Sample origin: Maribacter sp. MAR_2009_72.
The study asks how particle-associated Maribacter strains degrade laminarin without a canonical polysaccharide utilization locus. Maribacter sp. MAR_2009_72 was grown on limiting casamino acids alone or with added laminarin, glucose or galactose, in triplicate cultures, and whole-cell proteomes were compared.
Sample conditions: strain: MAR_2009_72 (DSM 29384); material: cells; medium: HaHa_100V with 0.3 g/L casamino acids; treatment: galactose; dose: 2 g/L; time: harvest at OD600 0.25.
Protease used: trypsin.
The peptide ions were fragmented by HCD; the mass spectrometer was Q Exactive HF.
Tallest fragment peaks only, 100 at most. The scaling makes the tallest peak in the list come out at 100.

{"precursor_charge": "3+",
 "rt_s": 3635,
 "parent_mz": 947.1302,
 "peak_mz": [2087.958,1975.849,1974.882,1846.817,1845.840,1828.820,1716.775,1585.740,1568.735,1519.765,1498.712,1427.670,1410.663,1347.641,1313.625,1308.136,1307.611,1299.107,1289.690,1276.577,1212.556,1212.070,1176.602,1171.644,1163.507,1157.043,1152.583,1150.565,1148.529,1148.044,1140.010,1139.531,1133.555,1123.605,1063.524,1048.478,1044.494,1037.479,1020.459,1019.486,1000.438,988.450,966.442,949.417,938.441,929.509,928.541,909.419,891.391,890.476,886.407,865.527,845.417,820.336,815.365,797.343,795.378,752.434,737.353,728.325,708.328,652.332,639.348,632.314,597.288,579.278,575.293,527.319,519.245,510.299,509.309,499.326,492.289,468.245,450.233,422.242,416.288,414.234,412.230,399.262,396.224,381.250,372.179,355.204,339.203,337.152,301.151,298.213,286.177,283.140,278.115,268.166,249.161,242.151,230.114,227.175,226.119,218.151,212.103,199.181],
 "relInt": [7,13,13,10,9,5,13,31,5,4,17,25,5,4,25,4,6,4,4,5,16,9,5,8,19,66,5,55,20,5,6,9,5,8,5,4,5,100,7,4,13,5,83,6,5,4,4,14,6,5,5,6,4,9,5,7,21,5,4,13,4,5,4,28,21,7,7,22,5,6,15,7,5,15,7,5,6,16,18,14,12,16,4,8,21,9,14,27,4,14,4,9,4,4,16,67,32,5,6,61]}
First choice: ILATQPQIEEMSANYLAGNYGYGHAK [99%]
Modifications: none; Elemental formula: C126H191N33O40S; Calculated monoisotopic mass: 2838.3647 Da; Error: +1.4 ppm; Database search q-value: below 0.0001; Precursor neutral mass: 2838.369 Da; Order not fixed by the main ion series: P6-Q7, A25-K26
Fragment assignments: 1037.479 y10 | 966.442 y9 | 227.175 b2 | 1157.043 y21(2+) | 199.181 a2 | 1150.565 y11 | 226.119 internal-QP | 1585.740 y15 | 632.314 y6 | 298.213 b3 | 1427.670 y13 | 1313.625 y12 | 527.319 b5 | 597.288 internal-PQIEE | 795.378 y7 | 339.203 internal-PQI | 1148.529 y21-17(2+) | 412.230 y4 | 1498.712 y14 | 230.114 internal-TQ | 414.234 internal-LATQ | 381.250 b4-18 | 1212.556 y22-17(2+) | 509.309 b5-18 | 468.245 internal-PQIE | 909.419 y8 | 301.151 internal-ATQ | 399.262 b4 | 283.140 internal-ATQ-18 | 1974.882 y18 | 728.325 internal-PQIEEM | 1716.775 y16 | 268.166 internal-LAT-18 | 1845.840 y17 | 1212.070 y22-18(2+) | 355.204 y3 | 1123.605 b10 | 1020.459 y10-17 | 575.293 y5 | 2087.958 y19 | 499.326 a5 | 865.527 b8 | 510.299 b5-17 | 212.103 internal-TQ-18 | 949.417 y9-17 | 519.245 y10(2+) | 1148.044 y21-18(2+) | 1133.555 y11-17 | 1044.494 y19(2+) | 752.434 b7 | 1568.735 y15-17 | 218.151 y2 | 1828.820 y17-17 | 1410.663 y13-17 | 286.177 internal-LAT | 372.179 internal-IEE | 242.151 internal-QI | 278.115 internal-NY